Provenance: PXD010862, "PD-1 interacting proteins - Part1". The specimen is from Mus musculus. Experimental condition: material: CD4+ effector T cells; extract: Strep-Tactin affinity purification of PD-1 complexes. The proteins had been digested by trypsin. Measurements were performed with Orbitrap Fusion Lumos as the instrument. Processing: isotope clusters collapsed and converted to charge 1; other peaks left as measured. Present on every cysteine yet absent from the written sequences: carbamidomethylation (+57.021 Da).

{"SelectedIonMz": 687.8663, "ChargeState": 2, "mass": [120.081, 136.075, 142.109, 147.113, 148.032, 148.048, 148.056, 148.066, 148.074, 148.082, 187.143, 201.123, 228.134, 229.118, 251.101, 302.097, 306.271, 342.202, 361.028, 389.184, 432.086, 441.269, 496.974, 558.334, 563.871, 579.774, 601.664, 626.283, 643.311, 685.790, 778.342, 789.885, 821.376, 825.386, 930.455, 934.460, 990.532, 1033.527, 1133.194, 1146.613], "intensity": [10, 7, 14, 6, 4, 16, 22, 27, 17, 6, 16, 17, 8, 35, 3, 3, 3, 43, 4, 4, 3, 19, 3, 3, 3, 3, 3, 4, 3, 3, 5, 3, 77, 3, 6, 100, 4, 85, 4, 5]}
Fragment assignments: y7 821.38, y8 +I 934.46, y9 +V 1033.53, y10 +I 1146.61, b2 +DI 229.12, b3 +I 342.20, b4 +V 441.27, a2 201.12, imm. Y 136.08
Peptide matches:
  DIIVIGN[-17.0265]DITYR | doubtful, 35%